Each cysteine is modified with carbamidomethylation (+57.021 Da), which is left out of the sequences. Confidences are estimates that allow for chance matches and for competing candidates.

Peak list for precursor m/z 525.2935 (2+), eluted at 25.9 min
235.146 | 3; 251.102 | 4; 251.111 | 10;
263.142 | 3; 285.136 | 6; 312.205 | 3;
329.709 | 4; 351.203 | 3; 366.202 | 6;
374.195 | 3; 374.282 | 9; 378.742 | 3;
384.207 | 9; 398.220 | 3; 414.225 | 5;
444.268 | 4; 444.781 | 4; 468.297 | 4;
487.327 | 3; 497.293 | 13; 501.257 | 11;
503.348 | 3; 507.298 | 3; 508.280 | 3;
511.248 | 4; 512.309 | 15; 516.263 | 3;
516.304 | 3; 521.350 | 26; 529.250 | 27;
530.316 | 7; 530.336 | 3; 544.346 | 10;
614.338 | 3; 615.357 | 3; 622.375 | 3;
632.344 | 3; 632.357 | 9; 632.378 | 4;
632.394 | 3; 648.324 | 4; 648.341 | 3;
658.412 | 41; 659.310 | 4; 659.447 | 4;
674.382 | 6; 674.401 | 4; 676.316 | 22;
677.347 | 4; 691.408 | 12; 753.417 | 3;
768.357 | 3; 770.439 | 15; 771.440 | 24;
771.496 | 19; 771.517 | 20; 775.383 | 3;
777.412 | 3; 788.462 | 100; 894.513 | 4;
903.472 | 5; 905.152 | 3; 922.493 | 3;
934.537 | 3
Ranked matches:
#1 DYLHFVKK	99%
Formula: C51H76N12O12
Monoisotopic mass: 1048.5706 Da
Share of listed intensity explained: 34%
Bonds covered: 6 of 7
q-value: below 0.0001
Measured neutral mass: 1048.572 Da
Residues whose order the peaks leave open: D1-Y2
Annotation: {"y5": 658.412, "b4": 529.250, "y4": 521.350, "b5": 676.316, "y6": 771.496, "internal LHFV": 497.293, "internal HFV": 384.207, "y3": 374.282, "b7": 903.472, "y5^2+": 329.709, "a5": 648.324, "a2": 251.102, "b6": 775.383, "internal LHF": 398.220}

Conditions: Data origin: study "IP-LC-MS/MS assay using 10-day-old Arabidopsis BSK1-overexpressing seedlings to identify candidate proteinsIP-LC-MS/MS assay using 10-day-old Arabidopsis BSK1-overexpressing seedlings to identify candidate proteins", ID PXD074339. organism=Arabidopsis thaliana. Digestion of the proteins employed trypsin. MS2 spectra: CID, acquired on timsTOF Pro.